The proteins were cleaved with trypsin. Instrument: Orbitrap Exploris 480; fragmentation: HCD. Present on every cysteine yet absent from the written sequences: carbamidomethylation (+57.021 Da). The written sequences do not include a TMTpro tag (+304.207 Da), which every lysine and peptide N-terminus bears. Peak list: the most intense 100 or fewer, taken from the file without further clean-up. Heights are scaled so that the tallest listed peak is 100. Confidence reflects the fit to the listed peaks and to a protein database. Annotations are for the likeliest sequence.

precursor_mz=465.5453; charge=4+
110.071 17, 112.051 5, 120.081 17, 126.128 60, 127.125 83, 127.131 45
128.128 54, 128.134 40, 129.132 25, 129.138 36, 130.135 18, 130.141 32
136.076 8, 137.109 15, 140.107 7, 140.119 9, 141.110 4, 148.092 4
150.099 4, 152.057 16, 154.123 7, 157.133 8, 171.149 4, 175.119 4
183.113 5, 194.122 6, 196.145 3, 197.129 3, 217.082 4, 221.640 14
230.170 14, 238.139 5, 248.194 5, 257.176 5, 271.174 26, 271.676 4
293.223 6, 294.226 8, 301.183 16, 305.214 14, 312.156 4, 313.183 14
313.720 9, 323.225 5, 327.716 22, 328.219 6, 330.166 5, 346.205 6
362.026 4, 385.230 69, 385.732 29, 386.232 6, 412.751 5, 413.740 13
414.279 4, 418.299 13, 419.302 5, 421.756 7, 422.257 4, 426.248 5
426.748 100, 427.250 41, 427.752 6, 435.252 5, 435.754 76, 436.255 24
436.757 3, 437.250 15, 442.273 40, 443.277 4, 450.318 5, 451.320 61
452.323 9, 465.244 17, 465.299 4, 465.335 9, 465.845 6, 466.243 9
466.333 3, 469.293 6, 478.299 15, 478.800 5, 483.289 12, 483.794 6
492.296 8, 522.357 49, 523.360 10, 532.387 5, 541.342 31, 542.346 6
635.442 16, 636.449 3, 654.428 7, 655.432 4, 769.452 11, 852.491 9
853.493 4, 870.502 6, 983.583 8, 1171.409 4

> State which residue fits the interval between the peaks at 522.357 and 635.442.
The two peaks differ by 113.085; this matches leucine or isoleucine (L/I), residue mass 113.084.

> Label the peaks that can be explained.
[(451.320, "y1 +K"), (522.357, "y2 +A"), (635.442, "y3 +L"), (442.273, "b1 +H"), (221.640, "b1(2+)"), (541.342, "b2 +V"), (271.174, "b2(2+)"), (654.428, "b3 +L"), (327.716, "b3(2+)"), (769.452, "b4 +D"), (385.230, "b4(2+)"), (870.502, "b5 +T"), (435.754, "b5(2+)"), (983.583, "b6 +L"), (492.296, "b6(2+)"), (852.491, "b5-H2O"), (426.748, "b5-H2O(2+)"), (483.289, "b6-H2O(2+)"), (414.279, "a1"), (217.082, "DT internal"), (312.156, "LDT-H2O internal"), (330.166, "LDT internal"), (110.071, "imm H"), (305.214, "tag ion"), (126.128, "reporter ion"), (127.125, "reporter ion"), (127.131, "reporter ion"), (128.128, "reporter ion"), (128.134, "reporter ion"), (129.132, "reporter ion"), (129.138, "reporter ion"), (130.135, "reporter ion"), (130.141, "reporter ion"), (271.676, "b2(2+) isotope"), (328.219, "b3(2+) isotope"), (385.732, "b4(2+) isotope"), (386.232, "b4(2+) 2nd isotope"), (427.250, "b5-H2O(2+) isotope"), (427.752, "b5-H2O(2+) 2nd isotope"), (436.255, "b5(2+) isotope"), (436.757, "b5(2+) 2nd isotope"), (443.277, "b1 isotope"), (452.323, "y1 isotope"), (483.794, "b6-H2O(2+) isotope"), (523.360, "y2 isotope"), (542.346, "b2 isotope"), (636.449, "y3 isotope"), (655.432, "b3 isotope"), (853.493, "b5-H2O isotope")]

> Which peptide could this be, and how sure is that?
#1 HVLDTLIQLAK: 0.99